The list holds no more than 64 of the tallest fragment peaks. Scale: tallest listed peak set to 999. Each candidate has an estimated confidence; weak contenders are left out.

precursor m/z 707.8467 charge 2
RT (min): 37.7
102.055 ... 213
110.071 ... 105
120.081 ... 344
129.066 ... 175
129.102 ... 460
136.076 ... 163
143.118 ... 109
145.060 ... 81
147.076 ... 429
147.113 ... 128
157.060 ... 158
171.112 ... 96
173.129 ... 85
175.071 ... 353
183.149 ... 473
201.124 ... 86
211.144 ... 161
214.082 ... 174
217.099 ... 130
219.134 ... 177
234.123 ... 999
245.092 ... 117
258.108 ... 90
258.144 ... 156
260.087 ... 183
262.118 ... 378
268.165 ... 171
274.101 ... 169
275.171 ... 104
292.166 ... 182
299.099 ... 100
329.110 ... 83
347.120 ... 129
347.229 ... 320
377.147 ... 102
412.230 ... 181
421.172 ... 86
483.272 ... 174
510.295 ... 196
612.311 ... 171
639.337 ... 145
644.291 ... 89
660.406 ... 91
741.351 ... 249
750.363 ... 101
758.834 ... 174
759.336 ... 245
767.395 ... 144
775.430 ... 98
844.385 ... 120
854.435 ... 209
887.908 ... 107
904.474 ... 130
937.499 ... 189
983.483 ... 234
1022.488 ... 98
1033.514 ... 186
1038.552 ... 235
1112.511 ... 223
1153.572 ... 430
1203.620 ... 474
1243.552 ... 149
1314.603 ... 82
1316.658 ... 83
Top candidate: NFDTGLQEYKSL (confidence 99%)
Modified residues: none
Theoretical neutral mass: 1413.6776 Da
Mass error: +0.9 ppm
Explained intensity: 39%
Order taken from the database: N1-F2, G5-L6, S11-L12
What each peak is: 219.134 [y2], 347.229 [y3], 510.295 [y4], 639.337 [y5], 767.395 [y6], 937.499 [y8], 1038.552 [y9], 1153.572 [y10], 262.118 [b2], 377.147 [b3], 201.124 [y2-H2O], 750.363 [y6-NH3], 245.092 [b2-NH3], 759.336 [b7-NH3], 234.123 [a2], 274.101 [DTG internal], 421.172 [QEY internal], 102.055 [E immonium], 120.081 [F immonium], 136.076 [Y immonium]

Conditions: Recorded for this sample: run type: standard; material: synthetic tryptic peptide pool. Acquisition: HCD on Orbitrap Fusion ETD. The sample consists of synthetic peptides.